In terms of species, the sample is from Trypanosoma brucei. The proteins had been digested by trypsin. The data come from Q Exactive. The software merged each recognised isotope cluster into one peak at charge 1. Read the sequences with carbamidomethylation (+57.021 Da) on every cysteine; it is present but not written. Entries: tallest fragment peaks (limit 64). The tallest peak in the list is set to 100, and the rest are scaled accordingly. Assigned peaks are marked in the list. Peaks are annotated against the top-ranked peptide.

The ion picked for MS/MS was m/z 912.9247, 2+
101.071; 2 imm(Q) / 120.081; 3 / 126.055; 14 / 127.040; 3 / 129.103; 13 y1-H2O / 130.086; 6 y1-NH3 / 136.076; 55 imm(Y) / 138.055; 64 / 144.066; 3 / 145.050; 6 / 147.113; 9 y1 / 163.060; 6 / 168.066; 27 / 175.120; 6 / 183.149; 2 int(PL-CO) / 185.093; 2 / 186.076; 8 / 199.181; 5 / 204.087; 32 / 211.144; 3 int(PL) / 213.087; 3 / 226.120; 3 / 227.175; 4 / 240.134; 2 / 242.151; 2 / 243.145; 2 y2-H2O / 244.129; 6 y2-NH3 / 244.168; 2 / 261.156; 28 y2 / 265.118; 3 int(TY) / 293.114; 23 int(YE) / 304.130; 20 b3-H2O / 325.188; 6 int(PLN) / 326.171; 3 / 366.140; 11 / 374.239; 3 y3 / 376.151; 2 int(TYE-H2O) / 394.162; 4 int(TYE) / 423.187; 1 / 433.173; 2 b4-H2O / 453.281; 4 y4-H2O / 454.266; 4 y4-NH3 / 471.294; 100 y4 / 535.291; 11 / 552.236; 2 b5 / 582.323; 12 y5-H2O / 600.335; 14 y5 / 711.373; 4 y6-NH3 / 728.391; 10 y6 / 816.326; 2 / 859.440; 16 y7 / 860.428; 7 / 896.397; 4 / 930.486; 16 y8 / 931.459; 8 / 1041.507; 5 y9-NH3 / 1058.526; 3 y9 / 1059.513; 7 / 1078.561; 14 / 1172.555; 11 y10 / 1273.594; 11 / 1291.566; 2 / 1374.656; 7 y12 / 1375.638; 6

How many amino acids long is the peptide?
16 residues long.

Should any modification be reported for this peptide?
The answer is no.

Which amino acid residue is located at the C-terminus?
Lysine, symbol K.

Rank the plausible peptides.
GTYETTNQAMQEPLNK, 99%

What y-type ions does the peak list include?
y1, y2, y3, y4, y5, y6, y7, y8, y9, y10 and y12.